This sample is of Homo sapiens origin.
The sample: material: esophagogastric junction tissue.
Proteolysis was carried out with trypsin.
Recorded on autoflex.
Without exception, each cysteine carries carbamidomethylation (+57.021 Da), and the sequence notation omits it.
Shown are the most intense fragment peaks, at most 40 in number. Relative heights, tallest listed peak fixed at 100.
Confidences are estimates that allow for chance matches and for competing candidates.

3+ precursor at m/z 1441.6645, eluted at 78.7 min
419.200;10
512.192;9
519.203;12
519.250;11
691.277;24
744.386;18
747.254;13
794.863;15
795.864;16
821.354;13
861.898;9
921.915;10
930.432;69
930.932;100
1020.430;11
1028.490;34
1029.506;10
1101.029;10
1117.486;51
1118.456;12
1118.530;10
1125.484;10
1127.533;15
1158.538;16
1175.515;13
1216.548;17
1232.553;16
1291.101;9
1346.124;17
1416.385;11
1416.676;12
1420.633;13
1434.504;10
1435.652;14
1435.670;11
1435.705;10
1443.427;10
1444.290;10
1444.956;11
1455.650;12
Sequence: (+26)-VEYTPYEEGLHSVDVTYDGSPVPSSPFQVPVTEGCDPSR (0.35)
Precursor neutral mass: 4321.972 Da
Ion assignments:
  930.932 y17^2 iso1
  930.432 y17^2
  1117.486 y10
  1028.490 y19^2
  691.277 y6
  1216.548 y11
  1232.553 b22^2
  794.863 y14^2
  1435.652 prec-H2O^3
  519.203 internal PYEE
  1020.430 y9
  519.250 b4
  921.915 y17-NH3^2
  1125.484 b20-H2O^2